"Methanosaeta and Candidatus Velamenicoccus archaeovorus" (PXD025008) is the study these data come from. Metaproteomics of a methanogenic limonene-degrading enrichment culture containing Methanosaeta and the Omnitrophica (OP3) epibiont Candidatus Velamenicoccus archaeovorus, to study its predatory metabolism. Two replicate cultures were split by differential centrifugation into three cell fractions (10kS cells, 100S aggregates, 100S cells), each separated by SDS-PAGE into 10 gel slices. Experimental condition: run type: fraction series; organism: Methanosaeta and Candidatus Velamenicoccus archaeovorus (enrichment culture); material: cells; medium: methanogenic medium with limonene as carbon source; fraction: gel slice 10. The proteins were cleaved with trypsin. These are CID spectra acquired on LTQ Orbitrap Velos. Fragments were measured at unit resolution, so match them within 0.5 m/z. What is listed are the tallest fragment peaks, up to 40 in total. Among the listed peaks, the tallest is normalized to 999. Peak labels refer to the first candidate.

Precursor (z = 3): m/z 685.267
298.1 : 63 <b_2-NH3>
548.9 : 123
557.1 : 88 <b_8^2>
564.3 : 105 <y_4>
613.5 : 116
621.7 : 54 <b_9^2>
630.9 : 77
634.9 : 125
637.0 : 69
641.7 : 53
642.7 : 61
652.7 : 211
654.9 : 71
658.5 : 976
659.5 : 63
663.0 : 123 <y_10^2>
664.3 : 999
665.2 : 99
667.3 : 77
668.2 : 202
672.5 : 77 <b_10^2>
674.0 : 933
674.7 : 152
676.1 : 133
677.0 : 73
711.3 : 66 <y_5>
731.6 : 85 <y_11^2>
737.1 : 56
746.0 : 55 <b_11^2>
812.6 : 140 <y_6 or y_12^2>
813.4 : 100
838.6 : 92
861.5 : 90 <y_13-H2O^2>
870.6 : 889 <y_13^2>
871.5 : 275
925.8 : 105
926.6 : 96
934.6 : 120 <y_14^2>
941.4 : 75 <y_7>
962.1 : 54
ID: WQDYHHMDETM(ox)QM(ox)NR 98%
Calculated mass: 2052.7877 Da
Matched intensity: 27%
Observed mass: 2052.779 Da